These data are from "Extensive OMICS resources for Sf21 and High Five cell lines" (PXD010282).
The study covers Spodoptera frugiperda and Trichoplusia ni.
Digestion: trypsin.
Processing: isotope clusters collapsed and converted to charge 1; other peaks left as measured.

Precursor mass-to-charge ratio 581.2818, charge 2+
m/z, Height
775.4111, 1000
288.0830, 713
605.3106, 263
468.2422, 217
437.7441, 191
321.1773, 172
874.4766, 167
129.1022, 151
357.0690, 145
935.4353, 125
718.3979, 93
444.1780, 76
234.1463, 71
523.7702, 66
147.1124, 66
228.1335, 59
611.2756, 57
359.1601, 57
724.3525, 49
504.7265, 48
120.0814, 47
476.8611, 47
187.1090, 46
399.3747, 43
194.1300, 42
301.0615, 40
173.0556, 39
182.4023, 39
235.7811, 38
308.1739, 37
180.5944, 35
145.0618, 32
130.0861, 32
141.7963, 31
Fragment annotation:
147.1124 y1 +K
234.1463 y2 +S
321.1773 y3 +S
468.2422 y4 +F
605.3106 y5 +H
718.3979 y6 +I
775.4111 y7 +G
874.4766 y8 +V
437.7441 y8++
523.7702 y10++ +GD
173.0556 b2 +DG
288.0830 b3 +D
444.1780 b5 +VG
129.1022 y1-H2O
130.0861 y1-NH3
145.0618 a2
308.1739 GIH internal
120.0814 imm(F)
Putative peptide: DGDVGIHFSSK
Est. probability: 99%
Modified residues: none
Elemental formula: C50H76N14O18
Matched intensity: 79%
Bonds covered: 10 of 10
Protein: Probable isoaspartyl peptidase/L-asparaginase GA20639 isoform X1 (LOC113491893, A0A7E5V9E1)
Protein positions: 356-366
Protein's organism: Trichoplusia ni
Order taken from the database: none